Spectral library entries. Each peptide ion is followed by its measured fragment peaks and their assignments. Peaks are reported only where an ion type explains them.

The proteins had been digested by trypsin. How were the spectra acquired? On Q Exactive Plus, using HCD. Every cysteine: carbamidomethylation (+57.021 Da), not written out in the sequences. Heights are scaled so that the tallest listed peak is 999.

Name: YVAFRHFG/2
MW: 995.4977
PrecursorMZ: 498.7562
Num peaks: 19
72.081 161 imm V
110.071 36 imm H
120.080 162 imm F
136.075 999 imm Y
223.106 49 y2
235.142 491 a2
263.137 97 b2
360.164 45 y3
367.687 42 y6^2
375.211 63 internal AFR
417.220 27 y7^2
512.270 25 internal AFRH
516.265 28 y4
637.341 30 b5
663.331 81 y5
717.343 29 y6-17
734.368 487 y6
774.399 30 b6
833.436 81 y7
Reliability: 99%

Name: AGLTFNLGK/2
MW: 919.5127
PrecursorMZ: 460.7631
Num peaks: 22
74.060 57 imm T
84.081 113 imm K-17
86.097 999 imm L/I
87.055 31 imm N
101.071 34 a2
120.080 251 imm F
129.065 48 b2
129.102 189 y1-18
130.086 80 y1-17
143.117 58 internal GL-28
147.112 127 y1
171.112 25 internal GL
187.143 36 internal LT-28
204.133 65 y2
215.138 30 internal LT
242.149 32 b3
317.217 43 y3
363.165 31 internal TFN
416.237 24 y8-18^2
431.259 33 y4
578.328 71 y5
679.372 110 y6
Reliability: 99%

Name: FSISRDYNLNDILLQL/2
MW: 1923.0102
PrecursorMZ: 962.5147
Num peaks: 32
136.075 104 imm Y
199.179 150 internal IL-28
201.122 69 internal SI
227.174 168 internal IL
230.076 61 internal ND
235.106 61 b2
242.148 884 y2-18
243.131 415 y2-17
260.158 289 y2
343.159 128 internal LND
355.232 96 y3-18
356.215 67 y3-17
373.243 99 y3
456.242 53 internal LNDI
654.299 64 b11-18^2
654.794 180 b11-17^2
663.304 715 b11^2
706.347 130 b6
719.846 82 b12^2
869.408 112 b7
983.450 215 b8
1068.538 83 a9
1096.533 150 b9
1210.577 120 b10
1308.582 74 b11-17
1325.603 999 b11
1421.660 54 b12-17
1438.686 377 b12
1523.777 219 a13
1551.770 415 b13
1636.857 271 a14
1664.851 320 b14
Reliability: 99%